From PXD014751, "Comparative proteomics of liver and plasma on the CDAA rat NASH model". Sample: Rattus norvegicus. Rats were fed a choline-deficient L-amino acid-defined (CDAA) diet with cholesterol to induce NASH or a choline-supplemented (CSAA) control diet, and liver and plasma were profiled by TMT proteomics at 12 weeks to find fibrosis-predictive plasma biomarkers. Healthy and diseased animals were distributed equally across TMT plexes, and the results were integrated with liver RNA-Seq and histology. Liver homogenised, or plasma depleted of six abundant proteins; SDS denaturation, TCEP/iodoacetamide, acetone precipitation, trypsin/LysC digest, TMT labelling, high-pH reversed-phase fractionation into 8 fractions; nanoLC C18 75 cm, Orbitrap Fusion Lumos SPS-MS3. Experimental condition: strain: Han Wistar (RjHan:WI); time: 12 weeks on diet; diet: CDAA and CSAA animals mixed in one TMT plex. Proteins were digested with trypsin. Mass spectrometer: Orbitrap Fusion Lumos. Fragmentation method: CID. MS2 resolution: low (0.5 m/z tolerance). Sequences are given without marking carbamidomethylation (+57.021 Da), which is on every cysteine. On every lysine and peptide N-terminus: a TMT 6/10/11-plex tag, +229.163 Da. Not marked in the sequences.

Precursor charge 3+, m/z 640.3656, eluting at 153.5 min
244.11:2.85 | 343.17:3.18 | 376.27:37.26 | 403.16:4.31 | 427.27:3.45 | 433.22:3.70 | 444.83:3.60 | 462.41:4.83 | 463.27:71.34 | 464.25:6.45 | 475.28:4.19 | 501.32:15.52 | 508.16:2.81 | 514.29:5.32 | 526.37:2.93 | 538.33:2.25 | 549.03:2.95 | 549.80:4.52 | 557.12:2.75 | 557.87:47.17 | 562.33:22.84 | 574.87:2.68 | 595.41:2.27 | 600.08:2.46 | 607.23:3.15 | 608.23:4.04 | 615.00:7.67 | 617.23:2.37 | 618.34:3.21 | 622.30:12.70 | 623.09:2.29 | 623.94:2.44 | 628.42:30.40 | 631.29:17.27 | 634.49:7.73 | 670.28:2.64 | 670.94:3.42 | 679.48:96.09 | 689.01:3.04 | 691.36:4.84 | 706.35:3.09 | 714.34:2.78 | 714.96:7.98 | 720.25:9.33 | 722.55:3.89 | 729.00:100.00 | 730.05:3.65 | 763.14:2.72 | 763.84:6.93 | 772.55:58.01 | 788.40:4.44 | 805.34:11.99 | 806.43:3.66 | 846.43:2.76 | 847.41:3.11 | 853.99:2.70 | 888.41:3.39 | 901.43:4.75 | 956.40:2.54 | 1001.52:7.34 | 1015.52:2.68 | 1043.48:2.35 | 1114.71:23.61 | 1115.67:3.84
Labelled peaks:
376.27: y1
463.27: y2
562.33: y3
691.36: y4
805.34: y5
514.29: b3
888.41: b7
444.83: b7 2+
1001.52: b8
501.32: b8 2+
1114.71: b9
557.87: b9 2+
679.48: b11 2+
729.00: b12 2+
772.55: b13 2+
788.40: y5-NH3
901.43: y6-NH3
720.25: b12-H2O 2+ or b12-NH3 2+
464.25: y2 iso1
806.43: y5 iso1
1115.67: b9 iso1
Interpretation: GQVTGTDLINEVSK, 99%
PTMs: only the fixed ones | Chemical formula: C77[13C]8H145N19[15N]2O28 | Precursor mass error: -1.4 ppm | Share of listed intensity explained: 73% | Cleavages seen: 8 of 13 | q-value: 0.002 | Protein match: Sterol-4-alpha-carboxylate 3-dehydrogenase, decarboxylating (Nsdhl, Q5PPL3) | Organism: Rattus norvegicus | Stretches of unproven order: G1-V3, T4-D7